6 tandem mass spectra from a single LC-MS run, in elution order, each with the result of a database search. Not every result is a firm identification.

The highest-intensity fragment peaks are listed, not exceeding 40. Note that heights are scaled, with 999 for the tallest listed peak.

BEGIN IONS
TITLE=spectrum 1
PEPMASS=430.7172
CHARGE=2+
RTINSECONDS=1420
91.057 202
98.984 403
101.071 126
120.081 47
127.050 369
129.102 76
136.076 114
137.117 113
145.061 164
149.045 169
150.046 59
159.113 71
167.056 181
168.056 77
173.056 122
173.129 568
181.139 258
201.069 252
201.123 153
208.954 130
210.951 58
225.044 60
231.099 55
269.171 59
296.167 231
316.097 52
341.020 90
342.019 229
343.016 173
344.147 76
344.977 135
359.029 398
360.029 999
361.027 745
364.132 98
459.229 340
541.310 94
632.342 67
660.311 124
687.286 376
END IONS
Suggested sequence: unidentified

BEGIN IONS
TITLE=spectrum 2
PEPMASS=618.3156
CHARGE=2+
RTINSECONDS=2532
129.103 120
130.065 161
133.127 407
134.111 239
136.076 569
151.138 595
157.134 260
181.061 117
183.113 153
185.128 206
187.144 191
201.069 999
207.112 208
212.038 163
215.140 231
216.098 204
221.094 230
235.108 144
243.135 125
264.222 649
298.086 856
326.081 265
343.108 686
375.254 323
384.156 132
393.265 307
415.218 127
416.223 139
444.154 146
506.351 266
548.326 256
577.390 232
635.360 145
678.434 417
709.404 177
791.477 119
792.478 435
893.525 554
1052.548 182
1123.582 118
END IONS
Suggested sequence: C[+125.0477]NTNTAIELK[+4.0251]
Reliability: high, 90%
Peak identities: {"y1-H2O": 133.13, "y1-NH3": 134.11, "y1": 151.14, "int AI-CO": 157.13, "int AI": 185.13, "a1": 201.07, "int IE-CO": 215.14, "int NT": 216.10, "int IE": 243.14, "y2": 264.22, "b2-NH3": 326.08, "b2": 343.11, "y3-H2O": 375.25, "y3": 393.27, "int TAIE": 415.22, "b3": 444.15, "y4": 506.35, "y5": 577.39, "y6": 678.43, "y7": 792.48, "y8": 893.53}

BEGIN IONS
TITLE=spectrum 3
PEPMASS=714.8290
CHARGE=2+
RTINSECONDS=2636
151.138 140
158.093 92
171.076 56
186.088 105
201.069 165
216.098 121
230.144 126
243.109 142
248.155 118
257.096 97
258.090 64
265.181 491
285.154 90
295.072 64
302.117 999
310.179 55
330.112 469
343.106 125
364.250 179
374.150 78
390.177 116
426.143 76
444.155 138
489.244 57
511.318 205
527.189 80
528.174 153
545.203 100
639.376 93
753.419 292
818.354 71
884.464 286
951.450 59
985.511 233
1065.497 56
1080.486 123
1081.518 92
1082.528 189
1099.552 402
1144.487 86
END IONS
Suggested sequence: TC[+125.0477]NTMNQFVNK[+4.0251]
Reliability: high, 90%
Peak identities: {"y1": 151.14, "int NT": 216.10, "int NQ": 243.11, "y2-NH3": 248.16, "y2": 265.18, "a2": 302.12, "b2": 330.11, "int C[+125.0477]N": 343.11, "y3": 364.25, "int MNQ": 374.15, "int NQF": 390.18, "b3-H2O": 426.14, "b3": 444.16, "int NQFV": 489.24, "y4": 511.32, "b4-H2O": 527.19, "b4-NH3": 528.17, "b4": 545.20, "y5": 639.38, "y6": 753.42, "y7": 884.46, "y8": 985.51, "y9-NH3": 1082.53, "y9": 1099.55}

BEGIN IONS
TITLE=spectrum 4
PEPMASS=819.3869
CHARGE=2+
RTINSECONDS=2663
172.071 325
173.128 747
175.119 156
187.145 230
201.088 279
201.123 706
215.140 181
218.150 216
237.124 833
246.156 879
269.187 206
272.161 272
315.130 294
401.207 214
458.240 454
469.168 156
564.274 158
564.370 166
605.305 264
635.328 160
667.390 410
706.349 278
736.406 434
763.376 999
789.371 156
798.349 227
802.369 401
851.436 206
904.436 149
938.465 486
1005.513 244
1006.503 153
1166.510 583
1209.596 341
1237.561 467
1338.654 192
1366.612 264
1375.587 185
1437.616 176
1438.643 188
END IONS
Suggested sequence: SLAEAC[+125.0477]SDGDVNAVR[+6.0201]
Reliability: high, 90%
Peak identities: {"a2": 173.13, "b2": 201.12, "b3": 272.16, "b4": 401.21, "y7": 736.41, "y8": 851.44, "y9": 938.47, "y10": 1166.51, "y11": 1237.56, "y12": 1366.61, "y13": 1437.62}

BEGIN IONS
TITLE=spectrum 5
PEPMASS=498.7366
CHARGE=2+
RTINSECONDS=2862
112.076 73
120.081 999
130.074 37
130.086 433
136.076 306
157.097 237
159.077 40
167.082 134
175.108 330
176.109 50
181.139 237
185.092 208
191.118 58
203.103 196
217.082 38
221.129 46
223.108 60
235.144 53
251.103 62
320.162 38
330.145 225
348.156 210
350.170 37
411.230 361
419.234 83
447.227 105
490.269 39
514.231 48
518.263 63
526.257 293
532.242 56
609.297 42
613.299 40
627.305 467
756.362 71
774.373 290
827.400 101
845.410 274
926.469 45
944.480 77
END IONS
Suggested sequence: not identified

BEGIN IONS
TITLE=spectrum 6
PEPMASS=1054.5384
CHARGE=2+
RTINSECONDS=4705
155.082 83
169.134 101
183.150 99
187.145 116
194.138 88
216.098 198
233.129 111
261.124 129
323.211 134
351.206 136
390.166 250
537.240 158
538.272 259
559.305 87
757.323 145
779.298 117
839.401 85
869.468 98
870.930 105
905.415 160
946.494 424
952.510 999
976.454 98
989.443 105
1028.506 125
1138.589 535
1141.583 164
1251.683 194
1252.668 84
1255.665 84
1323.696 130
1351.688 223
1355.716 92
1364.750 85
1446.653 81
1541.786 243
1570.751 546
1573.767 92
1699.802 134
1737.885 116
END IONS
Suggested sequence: TALC[+125.0477]TELLWPSSPASLQR[+10.0083]
Reliability: low, 60%
Lower-ranked matches: something else [low, 40%]
Peak identities: {"b2-H2O": 155.08, "b7-H2O": 839.40, "y9": 952.51, "y10": 1138.59, "y11": 1251.68, "y12": 1364.75}

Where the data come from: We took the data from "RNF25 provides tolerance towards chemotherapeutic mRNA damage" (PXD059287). The sample was sourced from Homo sapiens. SILAC HAP1 lysates (RIPA, 500 mM NaCl, sonication) pooled 1:1:1, acetone precipitated, trypsin digested; diGly antibody or TiO2 enrichment, SCX fractionation, StageTips; nanoLC C18 55 cm, DDA top15 HCD on Orbitrap. The sample: strain: HAP1; material: cells; dose: 5 µM; time: 4 hours; extract: diGly (ubiquitin remnant) peptide enrichment. The proteins had been digested by trypsin. Note that the data were acquired on Q Exactive Plus with HCD fragmentation.